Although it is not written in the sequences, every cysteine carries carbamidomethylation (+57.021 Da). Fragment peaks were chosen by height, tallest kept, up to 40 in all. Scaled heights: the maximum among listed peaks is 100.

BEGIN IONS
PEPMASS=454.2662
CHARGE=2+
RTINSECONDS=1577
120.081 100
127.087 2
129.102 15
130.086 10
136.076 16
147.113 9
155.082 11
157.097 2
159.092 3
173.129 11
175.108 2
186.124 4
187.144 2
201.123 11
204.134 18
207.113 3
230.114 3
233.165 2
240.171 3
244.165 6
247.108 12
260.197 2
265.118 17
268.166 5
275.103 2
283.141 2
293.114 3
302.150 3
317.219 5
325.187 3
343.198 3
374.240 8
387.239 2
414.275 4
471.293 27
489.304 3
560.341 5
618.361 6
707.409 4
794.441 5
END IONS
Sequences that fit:
1) LSFATQLK [confident]
Molecular formula: C42H70N10O12
Matched intensity: 60%
Bond coverage: 6 of 7
Neutral mass: 906.518 Da
Residues whose order the peaks leave open: T5-Q6
Annotated peaks:
120.08 immonium F
129.10 y1-H2O
130.09 y1-NH3
147.11 y1
173.13 a2
201.12 b2
230.11 internal-TQ
260.20 y2
325.19 internal-TQL-H2O
343.20 internal-TQL
471.29 y4-H2O
489.30 y4
560.34 y5
707.41 y6
794.44 y7

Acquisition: Digestion: trypsin. Recorded with HCD fragmentation (instrument: Q Exactive HF).